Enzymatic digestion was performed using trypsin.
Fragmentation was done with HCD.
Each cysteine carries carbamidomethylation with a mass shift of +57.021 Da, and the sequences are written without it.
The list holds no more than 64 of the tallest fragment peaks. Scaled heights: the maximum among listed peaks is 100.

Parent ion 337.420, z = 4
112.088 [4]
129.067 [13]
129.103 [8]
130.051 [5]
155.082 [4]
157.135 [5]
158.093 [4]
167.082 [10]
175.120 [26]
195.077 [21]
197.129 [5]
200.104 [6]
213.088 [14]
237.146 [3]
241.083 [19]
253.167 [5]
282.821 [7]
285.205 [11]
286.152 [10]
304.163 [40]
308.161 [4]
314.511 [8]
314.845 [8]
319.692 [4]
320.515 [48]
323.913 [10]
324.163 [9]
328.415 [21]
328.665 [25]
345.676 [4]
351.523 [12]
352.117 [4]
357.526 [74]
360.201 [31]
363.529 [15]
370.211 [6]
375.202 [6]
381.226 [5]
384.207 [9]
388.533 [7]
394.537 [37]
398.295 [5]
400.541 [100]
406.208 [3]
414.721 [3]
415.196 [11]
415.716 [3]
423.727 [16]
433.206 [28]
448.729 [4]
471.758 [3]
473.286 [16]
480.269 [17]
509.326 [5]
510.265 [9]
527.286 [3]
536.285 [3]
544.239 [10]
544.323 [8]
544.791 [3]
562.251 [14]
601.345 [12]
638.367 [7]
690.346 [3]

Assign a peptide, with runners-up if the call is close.
1) EEELRKEEER, 99%

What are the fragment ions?
175.120 (y1 +R), 304.163 (y2 +E), 433.206 (y3 +E), 562.251 (y4 +E), 690.346 (y5 +K), 345.676 (y5^2), 423.727 (y6^2 +R), 282.821 (y6^3), 480.269 (y7^2 +L), 320.515 (y7^3), 544.791 (y8^2 +E), 363.529 (y8^3), 158.093 (y1-NH3), 286.152 (y2-H2O), 415.196 (y3-H2O), 544.239 (y4-H2O), 414.721 (y6-H2O^2), 471.758 (y7-NH3^2), 241.083 (b2-H2O), 384.207 (b6-H2O^2), 448.729 (b7-H2O^2), 112.088 (R-NH3 immonium)

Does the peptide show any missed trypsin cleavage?
2 found, after R5 and K6.

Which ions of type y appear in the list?
y1, y2, y3, y4, y5, y6, y7 and y8.

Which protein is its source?
Drebrin (DBN1, Q16643), residues 187 to 196.

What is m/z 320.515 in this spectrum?
The signal at m/z 320.515 corresponds to y7^3, namely the last 7 residues (LRKEEER), charge 3+.